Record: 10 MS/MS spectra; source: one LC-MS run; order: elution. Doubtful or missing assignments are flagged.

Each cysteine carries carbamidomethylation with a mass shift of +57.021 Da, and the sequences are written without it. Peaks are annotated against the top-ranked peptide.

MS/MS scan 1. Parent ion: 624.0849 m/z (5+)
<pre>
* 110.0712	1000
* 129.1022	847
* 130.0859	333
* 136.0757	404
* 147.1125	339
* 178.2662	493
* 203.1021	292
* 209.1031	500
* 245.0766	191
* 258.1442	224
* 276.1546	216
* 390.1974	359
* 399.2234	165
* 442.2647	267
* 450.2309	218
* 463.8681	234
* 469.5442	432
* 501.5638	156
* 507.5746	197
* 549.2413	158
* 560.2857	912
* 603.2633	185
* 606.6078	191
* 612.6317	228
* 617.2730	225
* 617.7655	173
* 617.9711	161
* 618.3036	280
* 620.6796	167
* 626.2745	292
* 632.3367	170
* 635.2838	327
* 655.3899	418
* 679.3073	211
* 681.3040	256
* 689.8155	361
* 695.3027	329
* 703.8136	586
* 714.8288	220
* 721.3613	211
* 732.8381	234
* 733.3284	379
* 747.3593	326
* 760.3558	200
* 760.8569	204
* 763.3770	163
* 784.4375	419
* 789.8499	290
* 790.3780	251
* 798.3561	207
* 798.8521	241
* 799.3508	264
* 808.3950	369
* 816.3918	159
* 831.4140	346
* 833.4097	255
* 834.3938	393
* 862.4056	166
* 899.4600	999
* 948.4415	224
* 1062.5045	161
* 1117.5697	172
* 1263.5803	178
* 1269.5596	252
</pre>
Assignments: 147.11 is y_1, 276.15 is y_2, 390.20 is y_3, 632.34 is y_5, 747.36 is y_6, 834.39 is y_7, 948.44 is y_8, 733.33 is y_13^2+, 798.85 is y_14^2+, 603.26 is b_5, 549.24 is b_9^2+, 1269.56 is b_11, 635.28 is b_11^2+, 703.81 is b_12^2+, 469.54 is b_12^3+, 760.36 is b_13^2+, 129.10 is y_1-H2O, 130.09 is y_1-NH3, 258.14 is y_2-H2O, 816.39 is y_7-H2O, 789.85 is y_14-H2O^2+, 626.27 is b_11-H2O^2+, 695.30 is b_12-NH3^2+, 110.07 is Imm-H, 760.86 is b_13^2+ iso1, 799.35 is y_14^2+ iso1
Best match: KTEDEIHEDTAHLMTTSNNNSN[Deamidated]NKNEK isolated at M+1 0.70; else KTEDEIHEDTAHLMTTSNNN[Deamidated]SNNKNEK isolated at M+1 0.10; else something unlisted 0.20

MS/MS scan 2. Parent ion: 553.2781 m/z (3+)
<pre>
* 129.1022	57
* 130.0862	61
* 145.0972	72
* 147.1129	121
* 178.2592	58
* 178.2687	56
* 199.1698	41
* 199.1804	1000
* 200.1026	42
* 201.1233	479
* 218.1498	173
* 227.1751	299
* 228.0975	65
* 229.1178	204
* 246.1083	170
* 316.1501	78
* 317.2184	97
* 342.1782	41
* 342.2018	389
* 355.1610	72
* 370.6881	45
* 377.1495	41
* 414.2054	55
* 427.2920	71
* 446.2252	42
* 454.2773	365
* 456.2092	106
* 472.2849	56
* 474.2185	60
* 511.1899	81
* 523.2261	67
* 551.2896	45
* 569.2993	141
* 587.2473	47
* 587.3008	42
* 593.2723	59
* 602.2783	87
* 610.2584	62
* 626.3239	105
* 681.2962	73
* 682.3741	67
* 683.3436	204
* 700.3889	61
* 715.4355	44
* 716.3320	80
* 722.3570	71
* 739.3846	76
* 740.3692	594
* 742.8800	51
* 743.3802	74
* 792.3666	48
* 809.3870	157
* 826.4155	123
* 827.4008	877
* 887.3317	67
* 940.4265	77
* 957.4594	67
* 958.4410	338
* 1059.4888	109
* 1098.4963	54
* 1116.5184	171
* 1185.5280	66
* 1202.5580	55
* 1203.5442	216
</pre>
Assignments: 147.11 is y_1, 218.15 is y_2, 317.22 is y_3, 454.28 is y_4, 569.30 is y_5, 626.32 is y_6, 683.34 is y_7, 342.18 is y_7^2+, 740.37 is y_8, 370.69 is y_8^2+, 827.40 is y_9, 414.21 is y_9^2+, 958.44 is y_10, 1059.49 is y_11, 1116.52 is y_12, 1203.54 is y_13, 602.28 is y_13^2+, 716.33 is y_15^2+, 227.18 is b_2, 342.20 is b_3, 700.39 is b_7, 129.10 is y_1-H2O, 130.09 is y_1-NH3, 201.12 is y_2-NH3, 809.39 is y_9-H2O, 940.43 is y_10-H2O, 1098.50 is y_12-H2O, 1185.53 is y_13-H2O, 593.27 is y_13-H2O^2+, 682.37 is b_7-H2O, 199.18 is a_2, 228.10 is internal SGT-H2O, 229.12 is internal ID, 246.11 is internal SGT, 316.15 is internal DIS, 377.15 is internal SGTM
Best match: LIDISGTMSGGGN[Deamidated]HVAK 0.98

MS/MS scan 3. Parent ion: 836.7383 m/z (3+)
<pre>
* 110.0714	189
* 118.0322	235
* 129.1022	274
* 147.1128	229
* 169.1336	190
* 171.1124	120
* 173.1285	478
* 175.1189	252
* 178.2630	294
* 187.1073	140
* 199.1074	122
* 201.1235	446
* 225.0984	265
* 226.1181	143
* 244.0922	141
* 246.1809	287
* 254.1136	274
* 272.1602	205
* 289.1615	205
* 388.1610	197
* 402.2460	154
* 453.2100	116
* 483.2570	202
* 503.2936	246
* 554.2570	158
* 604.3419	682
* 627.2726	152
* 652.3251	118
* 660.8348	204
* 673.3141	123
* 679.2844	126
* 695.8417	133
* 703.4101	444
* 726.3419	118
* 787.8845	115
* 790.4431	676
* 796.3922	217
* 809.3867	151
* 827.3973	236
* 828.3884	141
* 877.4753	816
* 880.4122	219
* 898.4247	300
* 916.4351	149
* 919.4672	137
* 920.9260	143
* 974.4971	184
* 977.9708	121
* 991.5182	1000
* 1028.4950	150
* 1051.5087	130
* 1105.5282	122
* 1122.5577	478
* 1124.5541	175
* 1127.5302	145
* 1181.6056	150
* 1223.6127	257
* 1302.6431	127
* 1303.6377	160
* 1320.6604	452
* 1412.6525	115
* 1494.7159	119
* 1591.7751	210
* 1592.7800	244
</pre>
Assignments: 175.12 is y_1, 289.16 is y_2, 402.25 is y_3, 503.29 is y_4, 604.34 is y_5, 703.41 is y_6, 790.44 is y_7, 877.48 is y_8, 991.52 is y_9, 1122.56 is y_10, 1223.61 is y_11, 1320.66 is y_12, 660.83 is y_12^2+, 1494.72 is y_14, 1591.78 is y_15, 796.39 is y_15^2+, 201.12 is b_2, 272.16 is b_3, 673.31 is b_7, 916.44 is b_10, 974.50 is y_9-NH3, 1105.53 is y_10-NH3, 1302.64 is y_12-H2O, 1303.64 is y_12-NH3, 652.33 is y_12-NH3^2+, 695.84 is y_13-NH3^2+, 787.88 is y_15-NH3^2+, 726.34 is b_8-H2O, 827.40 is b_9-H2O, 898.42 is b_10-H2O, 173.13 is a_2, 171.11 is internal VA, 187.11 is internal SV, 199.11 is internal PT, 244.09 is internal DQ, 1592.78 is y_15 iso1
Best match: TVAADQSATAPSSPTMNSSVTTINR isolated at M+1 0.99

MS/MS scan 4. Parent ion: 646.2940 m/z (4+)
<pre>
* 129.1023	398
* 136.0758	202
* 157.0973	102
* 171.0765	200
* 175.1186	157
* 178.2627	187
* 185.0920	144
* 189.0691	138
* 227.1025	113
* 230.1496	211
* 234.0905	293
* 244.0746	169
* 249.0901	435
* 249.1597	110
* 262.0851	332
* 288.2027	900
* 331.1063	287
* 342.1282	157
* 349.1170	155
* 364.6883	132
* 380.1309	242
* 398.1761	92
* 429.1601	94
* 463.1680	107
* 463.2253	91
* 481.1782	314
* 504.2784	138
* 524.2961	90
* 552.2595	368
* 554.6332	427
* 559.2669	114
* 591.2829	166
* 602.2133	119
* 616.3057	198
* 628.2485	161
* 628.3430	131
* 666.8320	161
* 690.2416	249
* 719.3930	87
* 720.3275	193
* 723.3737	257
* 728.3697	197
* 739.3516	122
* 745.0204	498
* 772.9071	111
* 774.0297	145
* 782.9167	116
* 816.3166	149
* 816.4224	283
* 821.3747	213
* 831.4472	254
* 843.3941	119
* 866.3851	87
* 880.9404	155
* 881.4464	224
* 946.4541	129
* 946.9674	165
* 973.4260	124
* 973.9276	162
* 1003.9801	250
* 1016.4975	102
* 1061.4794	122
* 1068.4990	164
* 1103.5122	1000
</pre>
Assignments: 175.12 is y_1, 288.20 is y_2, 504.28 is y_4, 728.37 is y_6, 364.69 is y_6^2+, 843.39 is y_7, 1103.51 is y_9, 552.26 is y_9^2+, 616.31 is y_10^2+, 666.83 is y_11^2+, 723.37 is y_12^2+, 772.91 is y_13^2+, 816.42 is y_14^2+, 880.94 is y_15^2+, 1003.98 is y_17^2+, 1068.50 is y_18^2+, 745.02 is y_19^3+, 774.03 is y_20^3+, 262.09 is b_2, 349.12 is b_3, 690.24 is b_6, 244.07 is b_2-H2O, 331.11 is b_3-H2O, 234.09 is a_2, 157.10 is internal SP-CO, 185.09 is internal SP, 227.10 is internal PE, 230.15 is internal TK, 342.13 is internal PED, 429.16 is internal SPED, 602.21 is internal PEDME, 136.08 is Imm-Y, 881.45 is y_15^2+ iso1
Best match: CTSPEDMESVLTKPYDSHTDIR isolated at M+1 0.99

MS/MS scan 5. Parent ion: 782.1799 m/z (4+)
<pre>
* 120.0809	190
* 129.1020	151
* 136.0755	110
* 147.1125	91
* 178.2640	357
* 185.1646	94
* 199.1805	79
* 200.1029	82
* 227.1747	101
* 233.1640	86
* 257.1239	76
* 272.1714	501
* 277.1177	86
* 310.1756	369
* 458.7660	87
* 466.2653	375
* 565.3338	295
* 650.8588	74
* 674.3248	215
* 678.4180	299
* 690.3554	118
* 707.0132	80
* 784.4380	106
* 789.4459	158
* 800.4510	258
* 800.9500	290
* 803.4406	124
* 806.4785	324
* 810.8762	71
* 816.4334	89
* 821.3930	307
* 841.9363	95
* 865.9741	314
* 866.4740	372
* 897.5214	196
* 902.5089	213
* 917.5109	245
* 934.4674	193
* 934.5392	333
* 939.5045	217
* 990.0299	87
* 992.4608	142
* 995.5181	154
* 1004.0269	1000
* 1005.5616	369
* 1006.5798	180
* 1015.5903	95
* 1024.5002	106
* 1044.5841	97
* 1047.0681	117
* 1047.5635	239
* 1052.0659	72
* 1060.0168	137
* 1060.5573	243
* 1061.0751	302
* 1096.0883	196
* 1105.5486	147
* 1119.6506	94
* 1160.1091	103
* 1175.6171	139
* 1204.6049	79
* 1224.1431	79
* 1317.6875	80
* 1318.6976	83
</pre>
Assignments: 147.11 is y_1, 310.18 is y_2, 466.27 is y_4, 565.33 is y_5, 678.42 is y_6, 806.48 is y_7, 934.54 is y_8, 690.36 is b_6, 803.44 is b_7, 902.51 is b_8, 1015.59 is b_9, 800.45 is b_14^2+, 865.97 is b_15^2+, 939.50 is b_16^2+, 1004.03 is b_17^2+, 1096.09 is b_19^2+, 1160.11 is b_20^2+, 1224.14 is b_21^2+, 816.43 is b_21^3+, 129.10 is y_1-H2O, 789.45 is y_7-NH3, 917.51 is y_8-NH3, 995.52 is b_17-NH3^2+, 200.10 is internal AQ, 257.12 is internal QQ, 277.12 is internal FE, 120.08 is Imm-F, 136.08 is Imm-Y, 800.95 is b_14^2+ iso1, 866.47 is b_15^2+ iso1
Best match: TKNAQFIVISLRNNMFELAQQLVGVYK isolated at M+1 0.99

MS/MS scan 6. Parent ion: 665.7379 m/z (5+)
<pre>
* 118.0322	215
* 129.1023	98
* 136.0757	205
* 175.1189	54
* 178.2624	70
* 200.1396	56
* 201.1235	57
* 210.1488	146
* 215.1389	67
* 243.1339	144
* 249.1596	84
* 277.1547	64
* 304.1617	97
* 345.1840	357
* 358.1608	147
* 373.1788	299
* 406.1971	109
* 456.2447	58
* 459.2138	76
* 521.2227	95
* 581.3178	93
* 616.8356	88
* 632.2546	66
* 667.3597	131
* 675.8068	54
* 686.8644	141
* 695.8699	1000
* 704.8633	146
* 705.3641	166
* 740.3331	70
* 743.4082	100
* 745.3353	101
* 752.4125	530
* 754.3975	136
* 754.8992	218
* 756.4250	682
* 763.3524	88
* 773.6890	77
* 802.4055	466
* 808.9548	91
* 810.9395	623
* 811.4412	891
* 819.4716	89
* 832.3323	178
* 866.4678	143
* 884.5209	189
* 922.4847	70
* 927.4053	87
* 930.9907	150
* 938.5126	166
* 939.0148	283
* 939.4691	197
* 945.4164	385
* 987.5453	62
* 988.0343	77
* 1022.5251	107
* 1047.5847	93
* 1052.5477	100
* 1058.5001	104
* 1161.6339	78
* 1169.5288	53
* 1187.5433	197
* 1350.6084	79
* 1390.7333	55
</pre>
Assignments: 175.12 is y_1, 304.16 is y_2, 756.43 is y_6, 884.52 is y_7, 1047.58 is y_8, 1161.63 is y_9, 581.32 is y_9^2+, 616.84 is y_10^2+, 667.36 is y_11^2+, 1390.73 is y_12, 695.87 is y_12^2+, 752.41 is y_13^2+, 808.95 is y_14^2+, 866.47 is y_15^2+, 930.99 is y_16^2+, 832.33 is b_8, 945.42 is b_9, 1058.50 is b_10, 1187.54 is b_11, 1350.61 is b_12, 675.81 is b_12^2+, 686.86 is y_12-H2O^2+, 743.41 is y_13-H2O^2+, 922.48 is y_16-NH3^2+, 927.41 is b_9-H2O, 1169.53 is b_11-H2O, 215.14 is internal LE-CO, 243.13 is internal LE, 249.16 is internal YL-CO, 277.15 is internal YL, 358.16 is internal LED, 406.20 is internal LEY, 521.22 is internal YLED, 136.08 is Imm-Y
Best match: AEKESDDGLLEYLEDIIGTANYKPLIEER isolated at M+1 0.99

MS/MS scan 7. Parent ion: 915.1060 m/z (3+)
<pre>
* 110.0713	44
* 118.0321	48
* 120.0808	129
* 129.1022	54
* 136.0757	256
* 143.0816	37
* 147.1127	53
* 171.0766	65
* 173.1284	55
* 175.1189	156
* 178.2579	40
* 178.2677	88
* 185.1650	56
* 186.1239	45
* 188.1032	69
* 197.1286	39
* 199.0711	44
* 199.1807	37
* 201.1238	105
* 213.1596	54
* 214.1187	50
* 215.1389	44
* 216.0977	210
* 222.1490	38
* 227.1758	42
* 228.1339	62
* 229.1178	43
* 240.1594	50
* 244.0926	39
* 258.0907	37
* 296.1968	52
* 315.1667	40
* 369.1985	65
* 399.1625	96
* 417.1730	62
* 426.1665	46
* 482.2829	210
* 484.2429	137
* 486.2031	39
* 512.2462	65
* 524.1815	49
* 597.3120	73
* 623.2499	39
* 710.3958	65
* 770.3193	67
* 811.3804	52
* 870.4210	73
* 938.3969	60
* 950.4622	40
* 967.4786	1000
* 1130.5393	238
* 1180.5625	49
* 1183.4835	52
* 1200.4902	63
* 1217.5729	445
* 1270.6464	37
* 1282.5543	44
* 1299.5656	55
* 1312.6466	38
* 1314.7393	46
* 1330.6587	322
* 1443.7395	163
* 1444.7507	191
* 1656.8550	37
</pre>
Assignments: 175.12 is y_1, 369.20 is y_3, 482.28 is y_4, 597.31 is y_5, 710.40 is y_6, 870.42 is y_7, 967.48 is y_8, 484.24 is y_8^2+, 1130.54 is y_9, 1217.57 is y_10, 1330.66 is y_11, 1443.74 is y_12, 1656.86 is y_14, 216.10 is b_2, 417.17 is b_4, 1200.49 is b_10, 1299.57 is b_11, 1312.65 is y_11-H2O, 199.07 is b_2-NH3, 399.16 is b_4-H2O, 512.25 is b_5-H2O, 938.40 is b_8-NH3, 188.10 is a_2, 173.13 is internal SL-CO, 185.17 is internal VI-CO, 186.12 is internal NV-CO, 199.18 is internal IL-CO, 201.12 is internal SL, 213.16 is internal VI, 214.12 is internal NV, 227.18 is internal IL, 229.12 is internal LD, 258.09 is internal PC, 315.17 is internal NSL, 426.17 is internal FDY, 486.20 is internal PCLD, 524.18 is internal DYMN, 110.07 is Imm-H, 120.08 is Imm-F, 136.08 is Imm-Y, 1444.75 is y_12 iso1
Best match: NTNSLFDYMNVILSYPCLDIGHR isolated at M+1 0.99

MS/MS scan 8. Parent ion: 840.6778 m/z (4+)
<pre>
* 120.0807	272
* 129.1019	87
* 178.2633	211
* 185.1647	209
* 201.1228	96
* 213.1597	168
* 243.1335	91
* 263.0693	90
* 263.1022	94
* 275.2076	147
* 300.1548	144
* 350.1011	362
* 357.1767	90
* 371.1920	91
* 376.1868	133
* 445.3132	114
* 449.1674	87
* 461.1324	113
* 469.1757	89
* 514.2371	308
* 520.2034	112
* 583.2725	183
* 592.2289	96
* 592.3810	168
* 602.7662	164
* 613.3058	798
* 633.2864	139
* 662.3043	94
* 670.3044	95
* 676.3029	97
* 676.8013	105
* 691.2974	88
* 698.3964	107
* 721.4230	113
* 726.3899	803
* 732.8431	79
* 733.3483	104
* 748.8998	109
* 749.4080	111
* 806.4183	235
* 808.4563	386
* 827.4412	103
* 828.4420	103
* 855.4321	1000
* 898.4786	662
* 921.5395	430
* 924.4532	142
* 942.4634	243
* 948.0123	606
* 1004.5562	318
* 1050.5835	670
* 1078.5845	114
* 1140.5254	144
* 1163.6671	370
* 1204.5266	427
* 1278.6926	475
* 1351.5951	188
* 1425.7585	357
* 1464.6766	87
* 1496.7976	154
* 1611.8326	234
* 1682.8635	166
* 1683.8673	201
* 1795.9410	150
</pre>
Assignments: 275.21 is y_2, 445.31 is y_4, 592.38 is y_5, 721.42 is y_6, 808.46 is y_7, 921.54 is y_8, 1050.58 is y_9, 1163.67 is y_10, 1278.69 is y_11, 1425.76 is y_12, 1496.80 is y_13, 748.90 is y_13^2+, 1611.83 is y_14, 806.42 is y_14^2+, 1682.86 is y_15, 1795.94 is y_16, 898.48 is y_16^2+, 948.01 is y_17^2+, 1004.56 is y_18^2+, 514.24 is b_4, 613.31 is b_5, 726.39 is b_6, 855.43 is b_7, 942.46 is b_8, 1204.53 is b_10, 602.77 is b_10^2+, 1351.60 is b_11, 676.30 is b_11^2+, 1464.68 is b_12, 732.84 is b_12^2+, 129.10 is y_1-H2O, 924.45 is b_8-H2O, 1140.53 is b_10-CH4SO, 1683.87 is b_15-CH4SO, 698.40 is a_6, 827.44 is a_7, 185.16 is internal VL-CO, 201.12 is internal LS, 213.16 is internal VL, 243.13 is internal LE, 263.07 is internal M[Oxidation]D, 263.10 is internal DF, 300.15 is internal LAD, 350.10 is internal SM[Oxidation]D, 371.19 is internal LADA, 376.19 is internal DFL, 449.17 is internal DAFD, 120.08 is Imm-F, 676.80 is b_11^2+ iso1, 733.35 is b_12^2+ iso1, 749.41 is y_13^2+ iso1, 828.44 is a_7 iso1
Best match: NRNEVLESM[Oxidation]DFLVLADAFDIELSEFGIKK isolated at M+1 0.99

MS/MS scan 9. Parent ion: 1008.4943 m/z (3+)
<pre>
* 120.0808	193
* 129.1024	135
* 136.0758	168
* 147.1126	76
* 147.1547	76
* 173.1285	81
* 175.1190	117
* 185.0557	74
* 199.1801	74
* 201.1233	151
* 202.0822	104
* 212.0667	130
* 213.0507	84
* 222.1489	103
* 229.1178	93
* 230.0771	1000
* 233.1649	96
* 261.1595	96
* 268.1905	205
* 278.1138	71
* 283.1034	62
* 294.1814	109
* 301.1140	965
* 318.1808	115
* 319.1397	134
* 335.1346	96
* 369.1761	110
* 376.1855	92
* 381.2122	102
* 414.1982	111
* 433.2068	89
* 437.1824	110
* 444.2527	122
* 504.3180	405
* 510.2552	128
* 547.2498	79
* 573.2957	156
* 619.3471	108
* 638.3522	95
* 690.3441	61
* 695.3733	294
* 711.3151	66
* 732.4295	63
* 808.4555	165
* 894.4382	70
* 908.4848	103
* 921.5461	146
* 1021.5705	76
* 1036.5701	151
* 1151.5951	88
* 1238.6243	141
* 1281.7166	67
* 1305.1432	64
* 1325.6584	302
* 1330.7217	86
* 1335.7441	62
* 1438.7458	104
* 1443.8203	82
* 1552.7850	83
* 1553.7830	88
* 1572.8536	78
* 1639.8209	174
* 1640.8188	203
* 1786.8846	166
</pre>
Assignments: 147.11 is y_1, 294.18 is y_2, 381.21 is y_3, 510.26 is y_4, 638.35 is y_5, 695.37 is y_6, 808.46 is y_7, 921.55 is y_8, 1036.57 is y_9, 1151.60 is y_10, 1238.62 is y_11, 1325.66 is y_12, 1438.75 is y_13, 1552.79 is y_14, 1639.82 is y_15, 1786.88 is y_16, 1305.14 is y_23^2+, 230.08 is b_2, 301.11 is b_3, 414.20 is b_4, 129.10 is y_1-H2O, 212.07 is b_2-H2O, 213.05 is b_2-NH3, 283.10 is b_3-H2O, 202.08 is a_2, 173.13 is internal LS-CO, 201.12 is internal LS, 229.12 is internal ID, 233.16 is internal FI-CO, 261.16 is internal FI, 278.11 is internal YN, 318.18 is internal GFI, 319.14 is internal NGF, 335.13 is internal YNG, 376.19 is internal FID, 433.21 is internal GFID, 120.08 is Imm-F, 136.08 is Imm-Y, 1553.78 is y_14 iso1, 1640.82 is y_15 iso1
Best match: DNAIYNGFIDIFSNLSSDDLLGKESFK isolated at M+1 0.98

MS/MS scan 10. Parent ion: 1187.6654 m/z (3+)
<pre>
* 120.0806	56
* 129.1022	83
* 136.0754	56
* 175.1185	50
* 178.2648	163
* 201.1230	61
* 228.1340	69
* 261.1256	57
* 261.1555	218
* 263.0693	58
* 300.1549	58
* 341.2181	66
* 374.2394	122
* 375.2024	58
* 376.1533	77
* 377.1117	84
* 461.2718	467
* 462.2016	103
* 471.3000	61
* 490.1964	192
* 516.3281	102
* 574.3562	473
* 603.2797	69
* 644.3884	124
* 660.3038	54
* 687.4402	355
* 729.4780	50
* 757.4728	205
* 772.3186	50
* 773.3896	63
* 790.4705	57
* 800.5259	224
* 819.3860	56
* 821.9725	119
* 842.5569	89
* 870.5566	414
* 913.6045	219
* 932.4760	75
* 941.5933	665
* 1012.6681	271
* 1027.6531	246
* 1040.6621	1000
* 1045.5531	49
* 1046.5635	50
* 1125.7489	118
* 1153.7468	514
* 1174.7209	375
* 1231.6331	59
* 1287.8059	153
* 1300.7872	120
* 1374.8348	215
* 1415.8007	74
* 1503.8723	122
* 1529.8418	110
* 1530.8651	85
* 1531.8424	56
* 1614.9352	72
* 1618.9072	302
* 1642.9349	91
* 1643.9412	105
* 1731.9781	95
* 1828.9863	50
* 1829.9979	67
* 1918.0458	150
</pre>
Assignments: 261.16 is y_2, 374.24 is y_3, 461.27 is y_4, 574.36 is y_5, 687.44 is y_6, 800.53 is y_7, 913.60 is y_8, 1027.65 is y_9, 1174.72 is y_10, 1287.81 is y_11, 1374.83 is y_12, 1503.87 is y_13, 1618.91 is y_14, 1731.98 is y_15, 1918.05 is y_17, 516.33 is b_4, 644.39 is b_5, 757.47 is b_6, 870.56 is b_7, 941.59 is b_8, 471.30 is b_8^2+, 1040.66 is b_9, 1153.75 is b_10, 1300.79 is b_11, 1415.80 is b_12, 1529.84 is b_13, 1642.93 is b_14, 821.97 is b_14^2+, 1828.99 is b_16, 129.10 is y_1-H2O, 729.48 is a_6, 842.56 is a_7, 1012.67 is a_9, 1125.75 is a_10, 1614.94 is a_14, 201.12 is internal SL, 228.13 is internal NI, 261.13 is internal IM[Oxidation], 263.07 is internal M[Oxidation]D, 300.15 is internal IGE, 341.22 is internal VLQ, 375.20 is internal LFN, 376.15 is internal IM[Oxidation]D, 377.11 is internal M[Oxidation]DN, 490.20 is internal IM[Oxidation]DN, 120.08 is Imm-F, 1643.94 is b_14 iso1, 1830.00 is b_16 iso1
Best match: FRVLQLLAVIM[Oxidation]DNIGEIDESLFNLLILSLNK isolated at M+1 0.99

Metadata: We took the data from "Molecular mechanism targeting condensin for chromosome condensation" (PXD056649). Derived from Saccharomyces cerevisiae. Purified proteins crosslinked with BS3 (or EDC/NHS), resolved by SDS-PAGE, bands reduced, alkylated, digested with GluC plus trypsin or trypsin only; EASY-Spray 50 cm C18 nanoLC, Orbitrap Fusion Lumos, high/high MS and MS2 in Orbitrap. Sample details: material: recombinant full-length Sgo1 with condensin holo-complex; treatment: BS3 crosslinking; extract: gel band, GluC then trypsin digest. The digesting enzyme was trypsin. MS instrument: Orbitrap Fusion Lumos.